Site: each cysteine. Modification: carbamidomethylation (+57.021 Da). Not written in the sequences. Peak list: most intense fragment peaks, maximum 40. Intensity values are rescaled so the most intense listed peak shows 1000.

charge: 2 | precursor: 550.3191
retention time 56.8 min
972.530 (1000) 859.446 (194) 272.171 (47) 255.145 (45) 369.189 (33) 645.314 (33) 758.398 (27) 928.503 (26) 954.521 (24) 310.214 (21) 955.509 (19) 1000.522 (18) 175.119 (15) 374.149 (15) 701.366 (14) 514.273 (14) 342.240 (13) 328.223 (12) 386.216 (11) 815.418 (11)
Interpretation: [Dimethyl]-VITIMQNPR
Reliability: 0.90
Modified residues: dimethylation on the N-terminus
Formula: C48H86N14O13S
Calculated monoisotopic mass: 1098.6219 Da
Matched intensity: 96%
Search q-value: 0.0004
Order not fixed by the main ion series: none
Explained peaks: 175.119 y1; 272.171 y2; 386.216 y3; 514.273 y4; 645.314 y5; 758.398 y6; 859.446 y7; 972.530 y8; 342.240 b3; 255.145 y2-NH3; 369.189 y3-NH3; 954.521 y8-H2O; 955.509 y8-NH3; 310.214 ITI-H2O internal; 328.223 ITI internal; 374.149 MQN internal

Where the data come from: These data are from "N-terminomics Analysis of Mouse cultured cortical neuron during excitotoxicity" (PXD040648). The origin of the sample is Mus musculus. RIPA lysates, acetone precipitation, reduction/alkylation, light/heavy formaldehyde dimethylation, 1:1 mixing, trypsin digestion, polyglycerol-aldehyde negative selection of N-terminal peptides (TAILS), SDB-RPS desalting, fractionation, LC-MS/MS on LTQ-Orbitrap. The sample: strain: C57BL/6; material: primary cortical neurons (embryonic, 7 days in vitro); medium: neurobasal medium with B27; extract: N-terminal peptide enrichment (TAILS); fraction: fraction 2. Digested with trypsin. Mass spectrometer LTQ Orbitrap, fragmentation HCD.